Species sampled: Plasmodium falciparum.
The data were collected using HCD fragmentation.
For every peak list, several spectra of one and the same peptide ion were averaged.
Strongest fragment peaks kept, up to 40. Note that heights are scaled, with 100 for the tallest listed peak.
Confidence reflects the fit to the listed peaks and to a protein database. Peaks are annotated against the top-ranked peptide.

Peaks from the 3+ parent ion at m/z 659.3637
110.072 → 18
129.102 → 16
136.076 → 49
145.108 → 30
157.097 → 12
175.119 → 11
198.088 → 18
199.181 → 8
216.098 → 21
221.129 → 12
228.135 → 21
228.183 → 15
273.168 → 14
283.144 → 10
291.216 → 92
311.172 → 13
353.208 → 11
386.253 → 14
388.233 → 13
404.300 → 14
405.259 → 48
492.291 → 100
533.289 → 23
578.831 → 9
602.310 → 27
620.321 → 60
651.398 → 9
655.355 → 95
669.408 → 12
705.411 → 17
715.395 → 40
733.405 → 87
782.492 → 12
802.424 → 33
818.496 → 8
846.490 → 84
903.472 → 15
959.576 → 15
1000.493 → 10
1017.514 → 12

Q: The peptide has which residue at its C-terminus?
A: That is lysine (K).

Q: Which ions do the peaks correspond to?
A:
136.076  imm. Y
145.108  intact tag
198.088  internal NT-H2O
216.098  internal NT
228.135  internal IN
273.168  b1
291.216  y1
386.253  b2
388.233  y2-NH3
405.259  y2
492.291  y3
533.289  b3
602.310  b4-H2O
620.321  b4
655.355  y4
669.408  b5-CH4SO
705.411  a5
715.395  b5-H2O
733.405  b5
782.492  b6-CH4SO
802.424  y5
818.496  a6
846.490  b6
903.472  y6
959.576  b7
1000.493  y7-NH3
1017.514  y7

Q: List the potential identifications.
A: (itraq4)-QLM(ox)SLIINTFYSNK(itraq4) (very strong)

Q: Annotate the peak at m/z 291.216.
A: The ion y1 gives the peak at m/z 291.216; it corresponds to the last residue (K), charge 1+.

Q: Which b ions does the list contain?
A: b1, b2, b3, b4, b5, b6 and b7.